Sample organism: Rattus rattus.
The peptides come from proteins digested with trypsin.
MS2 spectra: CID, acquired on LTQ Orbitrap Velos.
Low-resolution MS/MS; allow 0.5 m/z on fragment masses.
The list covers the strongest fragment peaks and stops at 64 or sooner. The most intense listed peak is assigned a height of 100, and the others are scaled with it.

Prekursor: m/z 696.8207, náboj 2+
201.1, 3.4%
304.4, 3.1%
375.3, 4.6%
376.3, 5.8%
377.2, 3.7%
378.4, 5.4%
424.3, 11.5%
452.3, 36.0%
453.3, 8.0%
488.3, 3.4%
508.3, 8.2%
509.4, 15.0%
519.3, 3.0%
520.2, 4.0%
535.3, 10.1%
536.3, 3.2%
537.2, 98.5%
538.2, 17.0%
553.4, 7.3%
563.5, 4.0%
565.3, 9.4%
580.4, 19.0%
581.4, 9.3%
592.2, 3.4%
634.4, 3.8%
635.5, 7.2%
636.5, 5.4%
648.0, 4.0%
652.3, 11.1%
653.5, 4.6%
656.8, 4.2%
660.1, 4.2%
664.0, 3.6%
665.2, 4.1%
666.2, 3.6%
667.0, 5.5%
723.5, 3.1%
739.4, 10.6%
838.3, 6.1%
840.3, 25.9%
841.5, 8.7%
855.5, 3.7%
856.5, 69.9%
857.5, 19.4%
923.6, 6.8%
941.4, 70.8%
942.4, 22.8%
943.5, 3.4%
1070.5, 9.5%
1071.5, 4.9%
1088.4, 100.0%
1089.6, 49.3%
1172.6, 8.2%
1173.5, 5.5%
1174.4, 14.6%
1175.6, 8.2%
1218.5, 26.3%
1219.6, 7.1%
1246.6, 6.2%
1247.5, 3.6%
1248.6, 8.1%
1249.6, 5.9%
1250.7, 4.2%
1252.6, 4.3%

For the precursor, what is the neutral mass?
Result 1391.627 Da; calc: (m/z − 1.00728) × 2.

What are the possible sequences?
* (itraq8)-FTTSDSC(cam)DR (confidence 99%)

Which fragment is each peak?
424.3 -> a1, 452.3 -> b1, 453.3 -> b1+i, 519.3 -> y4-H2O, 520.2 -> y4-NH3, 535.3 -> b2-H2O, 537.2 -> y4, 538.2 -> y4+i, 553.4 -> b2, 634.4 -> y5-H2O, 652.3 -> y5, 653.5 -> y5+i, 723.5 -> b4-H2O, 739.4 -> y6, 840.3 -> y7, 841.5 -> y7+i, 856.5 -> b5, 857.5 -> b5+i, 941.4 -> y8, 942.4 -> y8+i, 943.5 -> b6, 1218.5 -> b8, 1219.6 -> b8+i

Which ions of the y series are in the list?
y4, y5, y6, y7 and y8.

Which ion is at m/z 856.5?
The ion b5 accounts for m/z 856.5: the first 5 residues (FTTSD), charge 1+.

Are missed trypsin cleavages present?
Count: 0.